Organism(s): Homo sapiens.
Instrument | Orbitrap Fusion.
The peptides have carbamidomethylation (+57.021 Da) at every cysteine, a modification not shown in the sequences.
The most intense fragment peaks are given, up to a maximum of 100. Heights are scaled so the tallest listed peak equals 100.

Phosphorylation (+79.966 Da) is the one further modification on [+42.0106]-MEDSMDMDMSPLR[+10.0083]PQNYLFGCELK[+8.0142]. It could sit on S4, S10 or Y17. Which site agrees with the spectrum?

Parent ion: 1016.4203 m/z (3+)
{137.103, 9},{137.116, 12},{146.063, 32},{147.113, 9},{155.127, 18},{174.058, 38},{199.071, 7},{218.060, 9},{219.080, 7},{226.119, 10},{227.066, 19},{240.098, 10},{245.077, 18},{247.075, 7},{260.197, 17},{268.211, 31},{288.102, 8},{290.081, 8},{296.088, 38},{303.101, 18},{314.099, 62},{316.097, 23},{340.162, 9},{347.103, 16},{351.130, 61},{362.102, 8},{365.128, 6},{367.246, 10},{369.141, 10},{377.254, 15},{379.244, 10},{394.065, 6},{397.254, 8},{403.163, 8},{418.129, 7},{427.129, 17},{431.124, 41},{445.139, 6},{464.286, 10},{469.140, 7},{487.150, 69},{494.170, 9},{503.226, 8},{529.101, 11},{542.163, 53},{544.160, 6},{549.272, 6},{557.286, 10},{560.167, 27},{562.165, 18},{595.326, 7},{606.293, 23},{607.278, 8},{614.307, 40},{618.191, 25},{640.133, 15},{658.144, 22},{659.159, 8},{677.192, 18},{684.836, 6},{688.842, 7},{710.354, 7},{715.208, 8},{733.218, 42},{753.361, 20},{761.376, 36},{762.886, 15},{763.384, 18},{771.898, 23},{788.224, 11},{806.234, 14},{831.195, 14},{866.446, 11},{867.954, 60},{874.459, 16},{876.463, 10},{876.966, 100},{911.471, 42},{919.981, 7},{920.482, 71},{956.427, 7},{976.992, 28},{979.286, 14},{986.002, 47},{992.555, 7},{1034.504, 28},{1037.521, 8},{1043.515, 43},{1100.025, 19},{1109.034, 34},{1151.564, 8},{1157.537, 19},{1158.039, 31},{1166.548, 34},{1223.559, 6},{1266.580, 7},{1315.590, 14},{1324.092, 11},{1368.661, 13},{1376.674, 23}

Assigned site S4: [+42.0106]-MEDS[+79.9663]MDMDMSPLR[+10.0083]PQNYLFGCELK[+8.0142]. The observation of y15^2 at 920.482, y16^2 at 986.002 and y17^2 at 1043.515 is consistent with S4 and inconsistent with S10. Checked against y14^2 at 876.966, y15^2 at 920.482 and y16^2 at 986.002: S4 fits, no fit for Y17.

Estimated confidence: secure
Fragment assignments: 876.966 y14^2, 920.482 y15^2, 487.150 b4-H3PO4, 867.954 y14-H2O^2, 986.002 y16^2, 1043.515 y17^2, 911.471 y15-H2O^2, 733.218 b6-H3PO4, 614.307 y5, 174.058 b1, 761.376 y6, 1109.034 y18^2, 1166.548 y19^2, 146.063 a1, 268.211 y2, 1158.039 y19-NH3^2, 976.992 y16-H2O^2, 1034.504 y17-H2O^2, 618.191 b5-H3PO4, 1376.674 y11, 771.898 y12^2, 1157.537 y19-H2O^2, 1100.025 y18-H2O^2, 227.066 int ED-H2O, 155.127 y1, 245.077 int ED, 303.101 b2, 763.384 y12-NH3^2, 347.103 int GCE, 874.459 y7, 377.254 int PLR[+10.0083], 762.886 y12-H2O^2, 831.195 b6, 979.286 b8-H3PO4, 137.116 y1-H2O, 529.101 int DS[+79.9663]MD, 1324.092 y22-H3PO4^2, 226.119 int PQ, 379.244 y3-H2O, 464.286 int SPLR[+10.0083], 557.286 y4, 494.170 int FGCE, 340.162 int PQN, 218.060 int GC, 403.163 int CEL, 362.102 int DMD, 290.081 int CE, 397.254 y3, 1151.564 y9, 1037.521 y8, 503.226 int PQNY, 688.842 y11^2, 247.075 int MD, 418.129 b3, 1266.580 y21-H3PO4^2, 219.080 int MS, 365.128 int FGC, 1223.559 y20-NH3^2